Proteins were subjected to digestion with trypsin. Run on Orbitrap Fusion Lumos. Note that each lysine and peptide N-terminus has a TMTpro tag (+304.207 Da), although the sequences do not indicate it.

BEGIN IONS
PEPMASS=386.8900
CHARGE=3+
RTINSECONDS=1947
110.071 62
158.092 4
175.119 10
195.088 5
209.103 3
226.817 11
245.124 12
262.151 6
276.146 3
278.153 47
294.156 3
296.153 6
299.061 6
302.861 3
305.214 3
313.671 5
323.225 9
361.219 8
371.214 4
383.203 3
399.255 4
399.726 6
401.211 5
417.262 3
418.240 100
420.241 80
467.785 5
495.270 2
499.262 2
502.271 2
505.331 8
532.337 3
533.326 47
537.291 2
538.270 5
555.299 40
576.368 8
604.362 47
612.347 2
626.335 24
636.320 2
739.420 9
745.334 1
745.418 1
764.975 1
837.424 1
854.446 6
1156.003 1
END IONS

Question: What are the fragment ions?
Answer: 418.240 -> y4, 420.241 -> b1, 110.071 -> Imm-H, 533.326 -> b2, 278.153 -> y5^2, 604.362 -> b3, 555.299 -> y5, 626.335 -> y6, 245.124 -> y2-NH3, 175.119 -> y1, 739.420 -> y7, 505.331 -> a2, 576.368 -> a3, 361.219 -> y3, 399.726 -> b5^2, 262.151 -> y2, 313.671 -> y6^2, 401.211 -> y4-NH3, 195.088 -> int HG, 538.270 -> y5-NH3, 371.214 -> b4^2, 158.092 -> y1-NH3, 305.214 -> cleaved tag, 209.103 -> int AH, 294.156 -> int HGV, 537.291 -> y5-H2O

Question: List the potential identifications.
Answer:
- DIAHGVSR	0.99

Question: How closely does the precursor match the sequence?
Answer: The deviation from the calculated m/z of 386.8899 is +0.4 ppm.